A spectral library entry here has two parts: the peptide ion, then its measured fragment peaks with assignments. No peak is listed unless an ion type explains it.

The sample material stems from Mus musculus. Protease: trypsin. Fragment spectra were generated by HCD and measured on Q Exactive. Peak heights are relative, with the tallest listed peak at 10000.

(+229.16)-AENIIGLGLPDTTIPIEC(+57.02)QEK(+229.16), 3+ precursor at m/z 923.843
143.12,1388 <internal-IG-CO>
171.11,1488 <internal-IG>
183.15,6689 <internal-LP-CO>
185.09,4500 <internal-PD-CO>
211.14,2952 <internal-LP>
213.09,9966 <internal-PD>
217.08,1160 <internal-DT>
228.13,1208 <internal-NI>
230.17,3350 <tag ion>
273.21,383 <a1>
289.10,403 <internal-C(+57.02)Q>
296.12,4624 <internal-PDT-H2O>
301.21,818 <b1>
308.19,404 <y3-H2O^2>
314.13,4209 <internal-PDT>
340.19,1340 <internal-PIE>
341.22,379 <internal-NII>
376.28,5518 <y1>
415.18,859 <internal-PDTT>
430.25,1442 <b2>
487.31,427 <y2-H2O>
505.32,3352 <y2>
544.29,5205 <b3>
566.80,2168 <y7^2>
616.35,1087 <y3-NH3>
629.38,2595 <a4>
633.38,1898 <y3>
657.38,10000 <b4>
742.47,405 <a5>
770.46,4561 <b5>
793.41,2881 <y4>
827.48,8916 <b6>
904.44,652 <y5-H2O>
912.57,620 <a7>
940.57,2947 <b7>
997.59,7944 <b8>
1035.54,572 <y6>
1082.68,875 <a9>
1110.67,5068 <b9>
1132.59,5391 <y7>
Confidence in the match: confident

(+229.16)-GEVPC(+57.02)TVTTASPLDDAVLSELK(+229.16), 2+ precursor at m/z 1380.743
167.08,196 <internal-SP-H2O>
185.09,198 <internal-SP>
201.12,219 <internal-TV>
230.17,6782 <tag ion>
258.09,865 <internal-PC(+57.02)>
259.20,746 <a1>
287.19,1940 <b1>
302.10,162 <internal-DDA>
326.17,190 <internal-EVP>
341.13,756 <internal-PC(+57.02)T-H2O>
359.14,264 <internal-PC(+57.02)T>
376.28,2732 <y1>
388.24,3777 <a2>
416.23,10000 <b2>
441.20,532 <internal-PLDD>
458.21,260 <internal-VPC(+57.02)T>
487.31,2917 <a3>
489.36,1744 <y2>
512.24,203 <internal-PLDDA>
515.30,4775 <b3>
600.39,233 <y3-H2O>
618.40,609 <y3>
705.44,1793 <y4>
772.38,164 <b5>
818.52,870 <y5>
845.44,179 <a6>
855.42,190 <b6-H2O>
873.43,858 <b6>
917.59,203 <y6>
972.50,568 <b7>
988.62,738 <y7>
1073.54,168 <b8>
1103.64,557 <y8>
1245.64,174 <b10>
1428.82,280 <y11>
Confidence in the match: confident